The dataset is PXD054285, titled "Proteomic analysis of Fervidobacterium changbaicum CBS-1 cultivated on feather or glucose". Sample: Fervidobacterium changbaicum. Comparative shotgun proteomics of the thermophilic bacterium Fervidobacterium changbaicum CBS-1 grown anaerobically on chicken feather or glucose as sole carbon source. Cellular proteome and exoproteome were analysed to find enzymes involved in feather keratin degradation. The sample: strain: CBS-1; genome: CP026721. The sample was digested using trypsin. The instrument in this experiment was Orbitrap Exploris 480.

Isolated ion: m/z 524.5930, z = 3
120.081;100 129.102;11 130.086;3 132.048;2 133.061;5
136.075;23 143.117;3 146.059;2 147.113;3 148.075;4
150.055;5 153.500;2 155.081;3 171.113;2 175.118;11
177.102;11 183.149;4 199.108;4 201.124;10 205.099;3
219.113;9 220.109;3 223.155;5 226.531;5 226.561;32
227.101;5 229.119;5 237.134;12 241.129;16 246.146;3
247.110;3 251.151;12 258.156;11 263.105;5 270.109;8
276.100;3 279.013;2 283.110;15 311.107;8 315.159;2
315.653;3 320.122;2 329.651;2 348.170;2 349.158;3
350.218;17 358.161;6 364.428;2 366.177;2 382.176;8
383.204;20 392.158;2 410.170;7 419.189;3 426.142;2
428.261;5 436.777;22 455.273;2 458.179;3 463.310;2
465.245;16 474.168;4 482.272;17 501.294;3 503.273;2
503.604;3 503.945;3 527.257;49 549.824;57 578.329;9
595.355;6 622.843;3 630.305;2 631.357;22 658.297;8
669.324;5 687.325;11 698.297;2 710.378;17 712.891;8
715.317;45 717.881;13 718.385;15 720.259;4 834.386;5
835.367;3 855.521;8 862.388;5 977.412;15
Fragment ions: 120.08 = F immonium, 133.06 = y1, 155.08 = int(PG), 177.10 = int(GF-CO), 205.10 = int(GF), 223.16 = int(HL-CO), 229.12 = y2-NH3, 237.13 = int(VH), 241.13 = b2-NH3, 246.15 = y2, 251.15 = int(HL), 258.16 = b2, 270.11 = int(PGD), 320.12 = int(GFD), 329.65 = b6 2+, 349.16 = b7-H2O 2+, 350.22 = int(IVH), 358.16 = b7 2+, 366.18 = y3-NH3, 383.20 = y3, 465.25 = y4-NH3, 482.27 = y4, 527.26 = b5, 578.33 = y5-NH3, 595.36 = y5, 630.31 = a6, 658.30 = b6, 687.33 = a7, 698.30 = b7-NH3, 710.38 = y6, 715.32 = b7, 834.39 = a8, 862.39 = b8, 977.41 = b9
Top candidate: TRPGDMGFDIVHLN
Certainty: 99%
Formula: C68H106N20O21S; Mass error: +0.6 ppm; Explained intensity: 53%; Species: Fervidobacterium changbaicum; Measured neutral mass: 1570.757 Da; Termini: one end was not made by the enzyme